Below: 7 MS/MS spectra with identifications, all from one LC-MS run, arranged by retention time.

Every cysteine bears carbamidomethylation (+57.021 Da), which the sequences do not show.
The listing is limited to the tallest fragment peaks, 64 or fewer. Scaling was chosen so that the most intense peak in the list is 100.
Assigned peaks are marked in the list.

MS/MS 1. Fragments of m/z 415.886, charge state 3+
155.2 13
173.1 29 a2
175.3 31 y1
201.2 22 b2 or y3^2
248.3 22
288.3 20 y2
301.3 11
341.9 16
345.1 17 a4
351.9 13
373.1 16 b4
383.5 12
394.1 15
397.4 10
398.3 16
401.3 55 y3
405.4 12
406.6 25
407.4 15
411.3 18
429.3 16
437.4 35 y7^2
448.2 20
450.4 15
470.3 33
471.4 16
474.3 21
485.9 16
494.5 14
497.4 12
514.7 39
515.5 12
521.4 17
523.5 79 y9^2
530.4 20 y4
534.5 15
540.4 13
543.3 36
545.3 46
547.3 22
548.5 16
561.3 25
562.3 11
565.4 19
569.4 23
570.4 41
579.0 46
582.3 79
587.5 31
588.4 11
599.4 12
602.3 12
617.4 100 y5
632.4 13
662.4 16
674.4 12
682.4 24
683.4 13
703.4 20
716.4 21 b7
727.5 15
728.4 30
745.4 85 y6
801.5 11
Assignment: AEGDKQSEIIR (very strong)

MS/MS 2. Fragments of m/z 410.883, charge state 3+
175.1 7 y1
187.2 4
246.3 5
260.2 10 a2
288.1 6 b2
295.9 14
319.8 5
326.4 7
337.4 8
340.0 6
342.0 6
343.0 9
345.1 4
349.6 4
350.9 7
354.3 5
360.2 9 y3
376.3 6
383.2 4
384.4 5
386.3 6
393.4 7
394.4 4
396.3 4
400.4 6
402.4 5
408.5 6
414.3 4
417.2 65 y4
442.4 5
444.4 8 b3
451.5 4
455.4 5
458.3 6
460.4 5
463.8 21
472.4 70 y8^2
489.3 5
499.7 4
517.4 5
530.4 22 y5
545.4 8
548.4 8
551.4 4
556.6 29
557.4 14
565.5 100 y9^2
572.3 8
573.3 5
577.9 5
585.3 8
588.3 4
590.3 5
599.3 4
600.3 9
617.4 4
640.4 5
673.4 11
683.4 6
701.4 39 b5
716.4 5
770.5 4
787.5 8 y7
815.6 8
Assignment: TWREQIGNAR (very strong)

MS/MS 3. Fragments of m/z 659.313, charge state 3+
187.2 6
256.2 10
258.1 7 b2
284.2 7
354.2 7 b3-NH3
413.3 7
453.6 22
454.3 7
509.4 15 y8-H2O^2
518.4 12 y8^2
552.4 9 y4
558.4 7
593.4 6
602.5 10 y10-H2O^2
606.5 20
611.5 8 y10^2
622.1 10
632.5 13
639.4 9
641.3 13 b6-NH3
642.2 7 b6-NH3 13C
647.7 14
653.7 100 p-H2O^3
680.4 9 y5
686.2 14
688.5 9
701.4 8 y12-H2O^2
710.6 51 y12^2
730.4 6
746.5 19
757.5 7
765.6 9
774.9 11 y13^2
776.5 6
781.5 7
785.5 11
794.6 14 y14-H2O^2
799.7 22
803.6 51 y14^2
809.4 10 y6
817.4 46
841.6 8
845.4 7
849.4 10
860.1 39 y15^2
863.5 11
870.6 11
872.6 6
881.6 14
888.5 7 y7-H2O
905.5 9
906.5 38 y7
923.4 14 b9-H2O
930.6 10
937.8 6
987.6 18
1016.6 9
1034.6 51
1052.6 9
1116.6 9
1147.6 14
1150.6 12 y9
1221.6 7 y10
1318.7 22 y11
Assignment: QELGETPADEPEKVYDR (very strong)

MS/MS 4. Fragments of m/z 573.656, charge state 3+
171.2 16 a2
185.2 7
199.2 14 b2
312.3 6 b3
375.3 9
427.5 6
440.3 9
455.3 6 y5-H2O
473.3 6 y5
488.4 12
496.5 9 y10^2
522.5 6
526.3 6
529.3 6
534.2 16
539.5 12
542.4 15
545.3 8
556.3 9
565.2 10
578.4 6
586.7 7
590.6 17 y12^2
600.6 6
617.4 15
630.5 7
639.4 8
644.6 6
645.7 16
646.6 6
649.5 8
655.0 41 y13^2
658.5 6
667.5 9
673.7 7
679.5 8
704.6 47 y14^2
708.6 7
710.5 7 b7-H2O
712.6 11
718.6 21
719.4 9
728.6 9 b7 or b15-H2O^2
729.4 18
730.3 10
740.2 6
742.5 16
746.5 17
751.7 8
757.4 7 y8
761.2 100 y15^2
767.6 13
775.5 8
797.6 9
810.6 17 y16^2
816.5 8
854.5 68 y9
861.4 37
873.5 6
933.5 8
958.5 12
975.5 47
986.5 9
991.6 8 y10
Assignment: VVLVETSHPGNIGAVAR (very strong)

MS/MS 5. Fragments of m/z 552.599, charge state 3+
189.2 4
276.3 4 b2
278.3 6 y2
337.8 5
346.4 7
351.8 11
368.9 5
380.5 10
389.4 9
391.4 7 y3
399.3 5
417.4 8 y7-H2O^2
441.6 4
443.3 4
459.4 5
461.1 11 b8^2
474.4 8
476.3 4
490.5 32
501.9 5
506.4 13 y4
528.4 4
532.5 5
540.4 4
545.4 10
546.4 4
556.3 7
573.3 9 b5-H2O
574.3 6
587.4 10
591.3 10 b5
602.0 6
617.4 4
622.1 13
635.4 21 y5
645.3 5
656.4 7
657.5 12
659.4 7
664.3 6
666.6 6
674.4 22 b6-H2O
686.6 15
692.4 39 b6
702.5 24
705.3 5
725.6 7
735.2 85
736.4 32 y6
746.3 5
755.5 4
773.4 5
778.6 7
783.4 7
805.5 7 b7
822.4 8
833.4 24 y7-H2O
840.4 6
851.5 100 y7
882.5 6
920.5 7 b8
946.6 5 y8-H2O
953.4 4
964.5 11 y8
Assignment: FKEGETLDTEDLMK (very strong)

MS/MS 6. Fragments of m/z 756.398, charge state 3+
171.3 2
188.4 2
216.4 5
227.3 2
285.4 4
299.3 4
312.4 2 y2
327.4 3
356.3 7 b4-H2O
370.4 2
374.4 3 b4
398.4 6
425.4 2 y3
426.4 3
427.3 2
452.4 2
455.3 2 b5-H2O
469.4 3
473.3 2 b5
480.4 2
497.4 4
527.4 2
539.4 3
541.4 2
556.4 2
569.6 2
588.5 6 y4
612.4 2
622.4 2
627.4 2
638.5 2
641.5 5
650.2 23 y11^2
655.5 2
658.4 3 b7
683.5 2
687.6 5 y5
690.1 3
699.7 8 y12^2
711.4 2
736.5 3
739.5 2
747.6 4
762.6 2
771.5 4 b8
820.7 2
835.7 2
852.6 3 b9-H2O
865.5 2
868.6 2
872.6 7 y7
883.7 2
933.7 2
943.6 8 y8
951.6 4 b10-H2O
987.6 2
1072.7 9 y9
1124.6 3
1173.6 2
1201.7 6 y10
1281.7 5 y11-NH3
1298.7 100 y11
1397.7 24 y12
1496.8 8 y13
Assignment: NTSAVANLVVPEEANAVYLHR (very strong)

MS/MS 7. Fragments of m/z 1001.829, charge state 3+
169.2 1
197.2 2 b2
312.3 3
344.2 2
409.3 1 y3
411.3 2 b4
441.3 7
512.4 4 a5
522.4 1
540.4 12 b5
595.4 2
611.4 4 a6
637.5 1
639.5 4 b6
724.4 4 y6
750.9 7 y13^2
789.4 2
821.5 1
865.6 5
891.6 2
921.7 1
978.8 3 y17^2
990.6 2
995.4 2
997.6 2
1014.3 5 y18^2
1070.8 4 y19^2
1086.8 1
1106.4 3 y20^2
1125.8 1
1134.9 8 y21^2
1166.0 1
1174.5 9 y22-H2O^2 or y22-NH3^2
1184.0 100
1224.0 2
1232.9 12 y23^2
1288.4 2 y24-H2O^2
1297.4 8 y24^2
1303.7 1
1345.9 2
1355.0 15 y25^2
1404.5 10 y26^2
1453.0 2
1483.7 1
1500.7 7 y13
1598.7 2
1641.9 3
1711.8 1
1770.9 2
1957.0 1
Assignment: VPVDEVPGAIANLIDSFAAERDEGESFR (very strong)

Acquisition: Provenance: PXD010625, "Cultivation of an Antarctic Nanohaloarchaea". The sample: run type: fraction series; organism: Candidatus Nanohaloarchaeum antarcticus with Halorubrum lacusprofundi (enrichment co-culture); material: cells (whole cell protein extract); extract: SDS-PAGE gel slice, in-gel trypsin digest; fraction: gel slice below 52 kDa. The sample was digested using trypsin. The peptides were measured on Orbitrap Fusion Lumos. The fragment scans are low resolution (about ±0.5 m/z).